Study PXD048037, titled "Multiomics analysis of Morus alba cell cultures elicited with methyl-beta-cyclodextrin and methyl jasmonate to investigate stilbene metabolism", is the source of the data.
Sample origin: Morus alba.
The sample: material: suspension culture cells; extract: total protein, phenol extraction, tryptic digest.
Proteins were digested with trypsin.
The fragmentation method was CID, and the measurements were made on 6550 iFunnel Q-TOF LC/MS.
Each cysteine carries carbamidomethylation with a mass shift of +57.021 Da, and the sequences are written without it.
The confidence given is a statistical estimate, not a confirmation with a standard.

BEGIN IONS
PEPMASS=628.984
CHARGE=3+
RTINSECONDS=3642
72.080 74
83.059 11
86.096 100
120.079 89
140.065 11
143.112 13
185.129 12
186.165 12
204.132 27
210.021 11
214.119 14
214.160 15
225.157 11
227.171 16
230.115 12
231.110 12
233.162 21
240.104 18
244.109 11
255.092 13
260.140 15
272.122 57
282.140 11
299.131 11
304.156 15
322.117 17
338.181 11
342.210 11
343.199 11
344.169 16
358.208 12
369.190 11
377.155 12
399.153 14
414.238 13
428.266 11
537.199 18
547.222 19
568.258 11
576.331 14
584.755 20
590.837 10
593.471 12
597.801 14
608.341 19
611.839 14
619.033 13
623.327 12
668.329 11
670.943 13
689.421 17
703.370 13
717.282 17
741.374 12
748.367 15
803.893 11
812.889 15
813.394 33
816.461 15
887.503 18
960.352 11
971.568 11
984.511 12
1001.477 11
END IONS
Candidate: FLEDHPGGDEVLLSATGK (prob. 90%)
Modified residues: none
Formula: C83H129N21O29
Calculated monoisotopic mass: 1883.9265 Da
Intensity explained: 33%
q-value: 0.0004
Source protein: Putative cytochrome b5 isoform 2 (L484_021584, W9S5V6)
Position in protein: 36-53
Annotated peaks: imm V 72.08; imm L/I 86.10; imm F 120.08; y2+ 204.13; a2+ 233.16; y4-H2O+ 358.21; y6+ 576.33; y7+ 689.42; y15++ 748.37; y16++ 812.89